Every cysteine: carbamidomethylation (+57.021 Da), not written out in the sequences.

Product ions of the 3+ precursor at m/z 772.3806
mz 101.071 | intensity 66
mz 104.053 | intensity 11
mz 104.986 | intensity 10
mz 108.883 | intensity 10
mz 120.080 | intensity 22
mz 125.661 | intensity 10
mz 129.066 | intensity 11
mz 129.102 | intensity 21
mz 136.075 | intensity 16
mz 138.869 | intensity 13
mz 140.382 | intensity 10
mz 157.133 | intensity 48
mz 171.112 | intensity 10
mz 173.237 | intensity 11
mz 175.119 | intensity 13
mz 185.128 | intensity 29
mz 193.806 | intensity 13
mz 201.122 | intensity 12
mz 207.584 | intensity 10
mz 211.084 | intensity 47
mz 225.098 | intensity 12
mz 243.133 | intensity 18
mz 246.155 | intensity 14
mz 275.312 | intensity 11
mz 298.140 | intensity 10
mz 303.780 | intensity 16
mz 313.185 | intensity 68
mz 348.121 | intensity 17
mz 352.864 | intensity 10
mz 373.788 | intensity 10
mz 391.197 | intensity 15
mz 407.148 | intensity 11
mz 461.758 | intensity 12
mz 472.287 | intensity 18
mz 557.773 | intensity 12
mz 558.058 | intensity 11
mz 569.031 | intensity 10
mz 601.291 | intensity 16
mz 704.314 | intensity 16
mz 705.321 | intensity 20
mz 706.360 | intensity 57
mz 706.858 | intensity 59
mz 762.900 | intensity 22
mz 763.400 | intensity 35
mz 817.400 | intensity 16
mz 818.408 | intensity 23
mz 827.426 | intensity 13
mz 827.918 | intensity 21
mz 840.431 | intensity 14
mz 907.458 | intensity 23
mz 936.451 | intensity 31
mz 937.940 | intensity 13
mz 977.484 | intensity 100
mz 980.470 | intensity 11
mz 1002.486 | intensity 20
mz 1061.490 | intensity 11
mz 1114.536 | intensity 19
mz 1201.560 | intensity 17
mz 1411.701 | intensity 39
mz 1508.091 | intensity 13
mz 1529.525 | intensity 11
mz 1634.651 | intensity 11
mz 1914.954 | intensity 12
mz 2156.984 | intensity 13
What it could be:
1) AIQMSMELPISHPNYMPVTR [99%]
Elemental formula: C101H163N27O29S3
Intensity explained: 58%
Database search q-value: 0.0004
Measured neutral mass: 2314.120 Da
Ions assigned: [(101.071, "imm. Q"), (104.053, "imm. M"), (136.075, "imm. Y"), (157.133, "a2"), (175.119, "y1"), (185.128, "b2"), (201.122, "int(IS)"), (225.098, "int(SH)"), (243.133, "int(EL)"), (313.185, "b3"), (348.121, "int(SME)"), (472.287, "y4"), (557.773, "y9++"), (601.291, "y10++"), (706.360, "y12++"), (706.858, "y12++ M+1"), (762.900, "y13++"), (763.400, "y13++ M+1"), (818.408, "y14-H2O++"), (827.426, "y14++"), (936.451, "y16++"), (977.484, "y8"), (1114.536, "y9"), (1201.560, "y10"), (1411.701, "y12")]

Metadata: The sample comes from Actinia fragacea. Sample conditions: extract: SDT buffer protein extract, trypsin digest. The peptides come from proteins digested with trypsin. Peptides were fragmented with HCD and the spectra were recorded on Q Exactive HF.